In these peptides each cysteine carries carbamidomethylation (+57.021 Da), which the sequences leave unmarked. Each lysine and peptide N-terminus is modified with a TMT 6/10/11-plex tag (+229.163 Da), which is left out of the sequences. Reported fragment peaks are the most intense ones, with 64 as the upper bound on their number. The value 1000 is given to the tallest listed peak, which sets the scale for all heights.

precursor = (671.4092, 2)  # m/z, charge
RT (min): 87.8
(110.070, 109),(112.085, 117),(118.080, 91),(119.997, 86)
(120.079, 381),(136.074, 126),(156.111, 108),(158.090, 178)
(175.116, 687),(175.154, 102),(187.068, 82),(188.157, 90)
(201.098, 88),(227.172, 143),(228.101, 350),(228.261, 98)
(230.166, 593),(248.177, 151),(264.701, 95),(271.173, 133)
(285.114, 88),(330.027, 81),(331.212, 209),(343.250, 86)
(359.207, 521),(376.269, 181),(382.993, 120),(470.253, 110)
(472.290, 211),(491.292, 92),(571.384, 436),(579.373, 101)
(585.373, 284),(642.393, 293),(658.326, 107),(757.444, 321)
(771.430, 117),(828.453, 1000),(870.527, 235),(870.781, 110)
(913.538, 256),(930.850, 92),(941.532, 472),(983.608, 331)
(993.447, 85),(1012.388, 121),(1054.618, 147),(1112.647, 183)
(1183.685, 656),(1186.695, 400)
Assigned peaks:
- y1, 175.116
- y5, 571.384
- y7, 757.444
- y8, 870.527
- y9, 983.608
- b1, 359.207
- b2, 472.290
- b3, 585.373
- b4, 642.393
- b5, 771.430
- b6, 828.453
- b7, 941.532
- b8, 1054.618
- y1-NH3, 158.090
- y2-NH3, 271.173
- a1, 331.212
- a7, 913.538
- int. GQ(deam), 187.068
- int. LL, 227.172
- imm R-NH3, 112.085
- tag ion, 230.166
Possible sequences:
* ELLGQ(deam)GLLLR	almost certain, 99%
Molecular formula: C58[13C]4H109N14[15N]O17; Precursor mass error: -14.3 ppm; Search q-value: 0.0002; From protein: Eukaryotic translation initiation factor 3 subunit C (Eif3c, Q8R1B4); Protein positions: 642-651; Observed mass: 1340.804 Da; Stretches of unproven order: none

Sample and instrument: Species of origin: Mus musculus. Sample conditions: run type: fraction series; material: striatum; mixed conditions: vehicle + L-dopa and sitagliptin + L-dopa; fraction: fraction 05. Protease used: trypsin. The fragmentation method was HCD, and the measurements were made on Orbitrap Exploris 240.